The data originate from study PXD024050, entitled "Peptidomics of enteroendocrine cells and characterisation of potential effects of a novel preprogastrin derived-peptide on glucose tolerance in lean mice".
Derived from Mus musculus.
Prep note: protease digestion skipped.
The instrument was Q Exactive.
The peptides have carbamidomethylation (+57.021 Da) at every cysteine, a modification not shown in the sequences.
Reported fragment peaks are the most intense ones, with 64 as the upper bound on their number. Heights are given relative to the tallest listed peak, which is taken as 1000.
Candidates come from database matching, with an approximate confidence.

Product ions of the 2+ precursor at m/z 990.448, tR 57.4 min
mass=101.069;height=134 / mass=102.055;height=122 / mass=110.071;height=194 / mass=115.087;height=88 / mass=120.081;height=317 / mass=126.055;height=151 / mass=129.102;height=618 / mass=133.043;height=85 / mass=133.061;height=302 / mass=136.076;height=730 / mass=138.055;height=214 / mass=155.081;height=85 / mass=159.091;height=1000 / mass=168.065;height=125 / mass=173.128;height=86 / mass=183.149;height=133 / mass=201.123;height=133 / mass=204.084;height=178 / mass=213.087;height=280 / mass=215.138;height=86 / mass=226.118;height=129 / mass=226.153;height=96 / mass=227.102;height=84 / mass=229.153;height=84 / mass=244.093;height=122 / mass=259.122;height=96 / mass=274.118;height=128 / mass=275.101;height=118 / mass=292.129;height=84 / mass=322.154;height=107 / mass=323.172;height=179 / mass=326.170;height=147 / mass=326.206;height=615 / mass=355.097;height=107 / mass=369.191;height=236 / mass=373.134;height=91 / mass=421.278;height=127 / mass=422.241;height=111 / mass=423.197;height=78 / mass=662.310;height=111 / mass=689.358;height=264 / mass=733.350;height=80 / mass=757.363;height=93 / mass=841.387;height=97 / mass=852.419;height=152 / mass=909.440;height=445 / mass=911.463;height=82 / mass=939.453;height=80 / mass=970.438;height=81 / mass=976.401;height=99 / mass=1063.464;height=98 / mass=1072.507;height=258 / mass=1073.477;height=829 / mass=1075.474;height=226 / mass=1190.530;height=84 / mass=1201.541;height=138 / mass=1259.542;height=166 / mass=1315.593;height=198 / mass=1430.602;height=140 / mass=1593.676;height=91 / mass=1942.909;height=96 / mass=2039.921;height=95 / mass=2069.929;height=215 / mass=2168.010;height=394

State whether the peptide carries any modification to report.
No, none.

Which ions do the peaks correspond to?
immonium E (102.055); immonium Y (136.076); immonium W (159.091); a2 (173.128); b2 (201.123); b3-H2O (369.191); y6 (689.358); y7 (852.419); y8 (909.440); y9 (1072.507); y10 (1201.541); y11 (1315.593); y12 (1430.602); y13 (1593.676)

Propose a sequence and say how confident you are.
ISWYDNEYGYSNRVVD (confidence 0.90)

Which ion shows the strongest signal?
At m/z 159.091 the ion is immonium W, which denotes the immonium ion of tryptophan.

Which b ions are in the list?
b2.